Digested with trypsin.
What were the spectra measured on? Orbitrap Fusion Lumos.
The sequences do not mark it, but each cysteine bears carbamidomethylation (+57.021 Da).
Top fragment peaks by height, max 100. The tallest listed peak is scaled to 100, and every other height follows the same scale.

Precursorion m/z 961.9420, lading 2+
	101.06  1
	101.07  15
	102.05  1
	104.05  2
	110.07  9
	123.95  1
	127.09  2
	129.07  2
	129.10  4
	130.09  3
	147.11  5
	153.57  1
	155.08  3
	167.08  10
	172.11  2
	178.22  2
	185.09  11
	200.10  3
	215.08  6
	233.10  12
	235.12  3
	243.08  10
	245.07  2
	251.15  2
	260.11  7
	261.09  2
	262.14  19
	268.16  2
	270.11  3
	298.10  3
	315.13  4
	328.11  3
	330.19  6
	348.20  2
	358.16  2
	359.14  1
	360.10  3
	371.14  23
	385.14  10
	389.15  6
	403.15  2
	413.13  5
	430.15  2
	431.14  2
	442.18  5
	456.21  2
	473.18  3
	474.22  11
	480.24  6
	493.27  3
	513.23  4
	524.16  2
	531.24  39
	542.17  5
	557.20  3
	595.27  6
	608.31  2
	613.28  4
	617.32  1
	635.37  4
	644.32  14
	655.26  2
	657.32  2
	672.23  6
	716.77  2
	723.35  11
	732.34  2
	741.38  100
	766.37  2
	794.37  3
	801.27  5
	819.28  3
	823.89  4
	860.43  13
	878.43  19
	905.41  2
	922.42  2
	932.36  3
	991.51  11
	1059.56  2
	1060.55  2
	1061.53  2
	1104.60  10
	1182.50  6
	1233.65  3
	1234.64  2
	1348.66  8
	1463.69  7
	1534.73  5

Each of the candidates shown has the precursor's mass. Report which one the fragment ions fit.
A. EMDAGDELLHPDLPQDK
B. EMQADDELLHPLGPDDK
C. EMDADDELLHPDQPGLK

B fits best. Compare the matched b and y ions: 3 for A, 19 for B and 2 for C.

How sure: 99%
Peak assignments: 741.38 (y7); 531.24 (y5); 371.14 (b3-H2O); 262.14 (y2); 878.43 (y8); 101.07 (imm Q); 644.32 (y6); 860.43 (y8-H2O); 233.10 (a2); 474.22 (y4); 991.51 (y9); 723.35 (y7-H2O); 385.14 (GPDD internal); 243.08 (b2-H2O); 1104.60 (y10); 110.07 (imm H); 1348.66 (y12); 260.11 (MQ internal); 1463.69 (y13); 389.15 (b3); 1182.50 (b10); 595.27 (PLGPDD internal); 672.23 (b6-H2O); 480.24 (PLGPD internal); 147.11 (y1); 1534.73 (y14); 442.18 (b4-H2O); 801.27 (b7-H2O); 129.10 (y1-H2O); 315.13 (QAD internal); 513.23 (y5-H2O); 270.11 (GPD internal); 155.08 (GP internal); 819.28 (b7); 200.10 (QA internal); 1233.65 (y11); 360.10 (DDE internal); 557.20 (b5-H2O); 235.12 (HP internal); 130.09 (y1-NH3); 473.18 (DDEL internal); 328.11 (PDD internal); 932.36 (b8); 493.27 (ELLH internal); 245.07 (DE internal); 251.15 (LH internal); 430.15 (QADD internal); 348.20 (LHP internal); 104.05 (imm M); 456.21 (y4-H2O); 358.16 (DEL internal); 127.09 (GP-CO internal); 172.11 (QA-CO internal); 268.16 (PLG internal); 732.34 (y13^2); 261.09 (b2); 431.14 (ADDE internal); 617.32 (y11^2); 102.05 (a1)